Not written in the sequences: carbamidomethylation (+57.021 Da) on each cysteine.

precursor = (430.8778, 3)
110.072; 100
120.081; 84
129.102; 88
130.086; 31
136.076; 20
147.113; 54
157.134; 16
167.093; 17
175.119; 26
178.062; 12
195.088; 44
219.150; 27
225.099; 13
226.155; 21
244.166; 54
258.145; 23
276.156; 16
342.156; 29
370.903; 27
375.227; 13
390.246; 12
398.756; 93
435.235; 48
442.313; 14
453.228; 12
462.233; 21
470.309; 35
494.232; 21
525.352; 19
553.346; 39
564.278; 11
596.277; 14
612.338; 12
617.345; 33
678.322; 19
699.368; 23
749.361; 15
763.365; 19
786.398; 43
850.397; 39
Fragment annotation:
147.113,y1
276.156,y2
375.227,y3
763.365,y7
850.397,y8
494.232,y9++
596.277,y11++
129.102,y1-H2O
130.086,y1-NH3
258.145,y2-H2O
612.338,y6-CH4SO
699.368,y7-CH4SO
786.398,y8-CH4SO
462.233,y9-CH4SO++
564.278,y11-CH4SO++
219.150,a2
342.156,internal FGH
110.072,imm(H)
120.081,imm(F)
Call: VFGHSSGPM(+15.99)VEK - almost certain
Mods: oxidation on M9 | Calculated mass: 1289.6074 Da | Mass error: +3.2 ppm | Bond coverage: 7 of 11 | Organism: Homo sapiens | Measured neutral mass: 1289.612 Da | Order taken from the database: F2-G3, S6-M9

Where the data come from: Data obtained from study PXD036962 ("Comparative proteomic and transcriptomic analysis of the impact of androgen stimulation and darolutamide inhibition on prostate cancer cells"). Species sampled: Homo sapiens. Conditions of this sample: strain: VCaP; material: prostate cancer cell line. Digestion enzyme: trypsin. Setup: Q Exactive Plus, HCD.